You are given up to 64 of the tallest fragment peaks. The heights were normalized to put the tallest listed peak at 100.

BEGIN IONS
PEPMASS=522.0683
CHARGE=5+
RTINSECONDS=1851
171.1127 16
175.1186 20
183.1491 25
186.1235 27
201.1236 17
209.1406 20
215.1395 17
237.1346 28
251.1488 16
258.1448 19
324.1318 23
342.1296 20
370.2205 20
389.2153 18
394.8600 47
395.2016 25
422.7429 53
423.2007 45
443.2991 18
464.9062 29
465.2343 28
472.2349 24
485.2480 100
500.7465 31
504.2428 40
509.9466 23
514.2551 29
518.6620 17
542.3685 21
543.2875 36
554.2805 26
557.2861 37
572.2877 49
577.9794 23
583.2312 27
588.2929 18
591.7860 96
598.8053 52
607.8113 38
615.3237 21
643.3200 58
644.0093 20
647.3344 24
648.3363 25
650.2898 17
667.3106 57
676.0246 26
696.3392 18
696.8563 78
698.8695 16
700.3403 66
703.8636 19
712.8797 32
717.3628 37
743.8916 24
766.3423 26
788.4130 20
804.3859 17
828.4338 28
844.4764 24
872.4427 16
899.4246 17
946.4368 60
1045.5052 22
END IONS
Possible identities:
#1 RAAADSAGKN[+0.9840]GLTPLHVAAHYDNQK: 98%
PTMs: deamidation on N10 | Formula: C111H176N36O37 | Precursor error: +2.1 ppm | Intensity explained: 64% | Protein match: Ankyrin-2 (Ank2, Q8C8R3) | Taxon: Mus musculus | Order not shown by the fragments: R1-A4, A19-H20, N23-K25
Explained peaks: int(GL) = 171.1127, int(GK) = 186.1235, int(HV-CO) = 209.1406, int(LT) = 215.1395, int(HV) = 237.1346, int(LH) = 251.1488, y2-NH3 = 258.1448, b4 = 370.2205, y3 = 389.2153, y10³⁺ = 394.8600, y12³⁺ = 464.9062, b10²⁺ = 472.2349, b5 = 485.2480, b11²⁺ = 500.7465, y4 = 504.2428, y9-H2O²⁺ = 514.2551, p-NH3⁵⁺ = 518.6620, b12²⁺ = 557.2861, b6 = 572.2877, b18³⁺ = 577.9794, y10²⁺ = 591.7860, b13-H2O²⁺ = 598.8053, b13²⁺ = 607.8113, a7 = 615.3237, b7 = 643.3200, b20³⁺ = 647.3344, y11²⁺ = 648.3363, y5 = 667.3106, y12²⁺ = 696.8563, b8 = 700.3403, b15²⁺ = 712.8797, b9 = 828.4338, y8 = 946.4368, y9 = 1045.5052

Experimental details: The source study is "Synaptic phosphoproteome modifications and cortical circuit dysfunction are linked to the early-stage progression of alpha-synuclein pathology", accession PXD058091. In terms of species, the sample is from Mus musculus. Proteins were cut into peptides with trypsin. Instrument: Orbitrap Fusion Lumos (fragmentation by HCD).